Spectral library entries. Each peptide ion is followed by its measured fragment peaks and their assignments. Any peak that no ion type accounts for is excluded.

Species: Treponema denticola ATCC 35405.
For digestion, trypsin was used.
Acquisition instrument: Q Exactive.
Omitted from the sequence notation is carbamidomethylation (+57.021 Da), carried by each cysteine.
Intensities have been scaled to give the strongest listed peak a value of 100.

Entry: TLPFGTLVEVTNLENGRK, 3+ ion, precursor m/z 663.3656
BEGIN PEAKS
picco 187.144: 100 "a2"
picco 217.133: 46 "int(PF-CO)"
picco 931.494: 28 "y8"
picco 1159.607: 27 "y10"
picco 603.321: 20 "y5"
picco 120.081: 19 "immonium F"
picco 1030.564: 18 "y9"
picco 830.447: 18 "y7"
picco 215.139: 17 "b2"
picco 474.279: 17 "y4"
picco 245.129: 16 "int(PF)"
picco 1258.673: 16 "y11"
picco 716.404: 15 "y6"
picco 403.197: 15 "int(PFGT)"
picco 302.149: 14 "int(PFG)"
picco 254.150: 14 "int(GTL-H2O)"
picco 516.282: 13 "b5"
picco 498.270: 11 "b5-H2O"
picco 129.102: 11 "y1-H2O"
picco 615.350: 11 "int(PFGTLV)"
picco 914.468: 8 "y8-NH3"
picco 201.123: 8 "int(VT)"
picco 229.117: 7 "int(VE)"
picco 306.144: 7 "int(FGT)"
picco 488.287: 7 "a5"
picco 288.134: 7 "int(FGT-H2O)"
picco 216.098: 6 "int(TN)"
picco 272.160: 6 "int(GTL)"
picco 1142.588: 6 "y10-NH3"
picco 813.418: 5 "y7-NH3"
picco 360.235: 5 "y3"
picco 1371.761: 5 "y12"
picco 185.165: 4 "int(LV-CO)"
picco 173.129: 4 "int(VT-CO)"
picco 213.160: 4 "int(LV)"
picco 205.096: 4 "int(FG)"
picco 1529.816: 4 "y14"
picco 183.112: 4 "int(VT-H2O)"
END PEAKS
Certainty: 99%

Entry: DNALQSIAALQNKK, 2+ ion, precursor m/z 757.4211
BEGIN PEAKS
picco 230.077: 100 "b2"
picco 301.114: 90 "b3"
picco 772.467: 22 "y7"
picco 972.583: 20 "y9"
picco 129.102: 14 "y1-H2O"
picco 389.251: 13 "y3"
picco 701.431: 13 "y6"
picco 1083.617: 11 "y10-NH3"
picco 630.393: 10 "y5"
picco 242.150: 10 "int(LQ)"
picco 500.284: 9 "y4-NH3"
picco 414.198: 9 "b4"
picco 517.309: 9 "y4"
picco 243.145: 8 "int(NK)"
picco 1100.643: 8 "y10"
picco 885.553: 8 "y8"
picco 212.066: 7 "b2-H2O"
picco 273.119: 7 "a3"
picco 185.129: 6 "int(AL)"
picco 213.051: 6 "b2-NH3"
picco 343.198: 6 "int(SIAA)"
picco 147.113: 5 "y1"
picco 499.300: 5 "y4-H2O"
picco 157.134: 5 "int(AL-CO)"
picco 283.104: 5 "b3-H2O"
picco 202.082: 5 "a2"
picco 275.207: 5 "y2"
picco 311.171: 5 "int(LQS-H2O)"
picco 256.166: 5 "int(IAA)"
picco 372.227: 4 "y3-NH3"
picco 313.187: 4 "int(ALQ)"
picco 198.087: 4 "int(QS-H2O)"
picco 371.202: 4 "int(QNK)"
picco 272.160: 4 "int(SIA)"
picco 284.086: 4 "b3-NH3"
picco 955.553: 4 "y9-NH3"
picco 329.183: 4 "int(LQS)"
picco 1213.726: 4 "y11"
picco 130.086: 3 "y1-NH3"
picco 243.109: 3 "int(QN)"
picco 216.098: 3 "int(QS)"
picco 386.203: 3 "a4"
picco 143.082: 3 "int(AA)"
picco 755.444: 3 "y7-NH3"
picco 1082.628: 3 "y10-H2O"
picco 397.172: 3 "b4-NH3"
END PEAKS
Certainty: 99%

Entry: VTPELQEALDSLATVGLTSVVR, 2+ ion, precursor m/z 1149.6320
BEGIN PEAKS
picco 227.102: 100 "int(PE)"
picco 340.185: 53 "int(PEL)"
picco 731.438: 49 "y7"
picco 1202.705: 42 "y12"
picco 1317.731: 39 "y13"
picco 468.243: 38 "int(PELQ)"
picco 1002.590: 37 "y10"
picco 1430.816: 27 "y14"
picco 199.107: 27 "int(TP)"
picco 1501.852: 26 "y15"
picco 931.553: 26 "y9"
picco 175.118: 25 "y1"
picco 597.285: 21 "int(PELQE)"
picco 1630.896: 19 "y16"
picco 668.322: 19 "int(PELQEA)"
picco 830.506: 16 "y8"
picco 561.334: 16 "y5"
picco 1115.674: 15 "y11"
picco 242.149: 13 "int(LQ)"
picco 460.286: 12 "y4"
picco 329.145: 12 "int(QEA)"
picco 258.107: 10 "int(QE)"
picco 1758.952: 10 "y17"
picco 371.190: 10 "int(ELQ)"
picco 328.149: 9 "int(TPE)"
picco 274.186: 8 "y2"
picco 442.225: 8 "int(LQEA)"
picco 441.234: 7 "int(TPEL)"
picco 201.122: 7 "b2"
picco 173.128: 6 "a2"
picco 1741.931: 6 "y17-NH3"
picco 674.416: 6 "y6"
picco 427.218: 6 "b4"
picco 373.253: 5 "y3"
picco 1872.039: 4 "y18"
picco 1612.885: 4 "y16-H2O"
picco 353.180: 4 "int(ELQ-H2O)"
picco 310.138: 4 "int(TPE-H2O)"
END PEAKS
Certainty: 99%

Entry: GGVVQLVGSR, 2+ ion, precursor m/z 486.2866
BEGIN PEAKS
picco 659.383: 100 "y6"
picco 531.325: 84 "y5"
picco 214.118: 78 "b3"
picco 418.241: 58 "y4"
picco 758.452: 56 "y7"
picco 319.172: 45 "y3"
picco 642.357: 35 "y6-NH3"
picco 228.134: 32 "int(VQ)"
picco 129.102: 27 "int(GV-CO)"
picco 175.119: 25 "y1"
picco 302.146: 23 "y3-NH3"
picco 186.124: 15 "a3"
picco 641.369: 14 "y6-H2O"
picco 158.093: 13 "y1-NH3"
picco 341.218: 13 "int(VQL)"
picco 214.155: 11 "int(QL-CO)"
picco 401.213: 11 "y4-NH3"
picco 321.190: 11 "y6-H2O++"
picco 313.187: 9 "b4"
picco 285.192: 8 "a4"
picco 245.125: 7 "y2-NH3"
picco 242.149: 7 "int(QL)"
picco 262.151: 7 "y2"
picco 213.159: 6 "int(LV)"
picco 157.097: 5 "int(GV)"
picco 327.202: 3 "int(VVQ)"
picco 185.165: 3 "int(LV-CO)"
END PEAKS
Certainty: 99%

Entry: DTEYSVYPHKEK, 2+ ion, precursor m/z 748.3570
BEGIN PEAKS
picco 638.363: 100 "y5"
picco 199.071: 88 "b2-H2O"
picco 328.114: 71 "b3-H2O"
picco 129.102: 51 "y1-H2O"
picco 235.119: 46 "int(PH)"
picco 136.076: 44 "immonium Y"
picco 987.525: 43 "y8"
picco 363.214: 38 "int(PHK)"
picco 217.082: 37 "b2"
picco 189.087: 36 "a2"
picco 404.251: 35 "y3"
picco 266.161: 35 "int(HK)"
picco 801.426: 33 "y6"
picco 541.310: 30 "y4"
picco 346.125: 28 "b3"
picco 1150.588: 24 "y9"
picco 147.113: 23 "y1"
picco 492.255: 19 "int(PHKE)"
picco 258.145: 17 "y2-H2O"
picco 231.098: 15 "int(TE)"
picco 620.352: 15 "y5-H2O"
picco 900.493: 15 "y7"
picco 207.124: 12 "int(PH-CO)"
picco 130.087: 12 "y1-NH3"
picco 276.153: 12 "y2"
picco 578.209: 9 "b5-H2O"
picco 1279.635: 8 "y10"
picco 783.411: 7 "y6-H2O"
picco 386.238: 7 "y3-H2O"
END PEAKS
Certainty: 99%

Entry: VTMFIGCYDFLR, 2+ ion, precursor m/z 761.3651
BEGIN PEAKS
picco 930.413: 100 "y7"
picco 120.081: 60 "immonium F"
picco 1043.498: 46 "y8"
picco 435.271: 45 "y3"
picco 314.153: 43 "b3-H2O"
picco 175.119: 40 "y1"
picco 251.121: 32 "int(MF-CO)"
picco 183.113: 32 "b2-H2O"
picco 1190.566: 32 "y9"
picco 201.123: 29 "b2"
picco 173.129: 23 "a2"
picco 233.095: 22 "int(TM)"
picco 233.165: 20 "int(FI-CO)"
picco 279.117: 14 "int(MF)"
picco 205.100: 13 "int(TM-CO)"
picco 380.163: 13 "int(TMF)"
picco 136.076: 13 "immonium Y"
picco 1321.606: 13 "y10"
picco 873.388: 12 "y6"
picco 218.059: 12 "int(GC)"
picco 713.361: 11 "y5"
picco 158.092: 10 "y1-NH3"
picco 261.160: 9 "int(FI)"
picco 550.299: 7 "y4"
picco 288.203: 7 "y2"
picco 271.177: 6 "y2-NH3"
picco 332.163: 6 "b3"
picco 439.128: 6 "int(CYD)"
picco 496.148: 5 "int(GCYD)"
picco 913.383: 4 "y7-NH3"
picco 418.244: 4 "y3-NH3"
picco 133.043: 4 "immonium C(cam)"
picco 331.143: 3 "int(IGC)"
picco 215.084: 3 "int(TM-H2O)"
END PEAKS
Certainty: 99%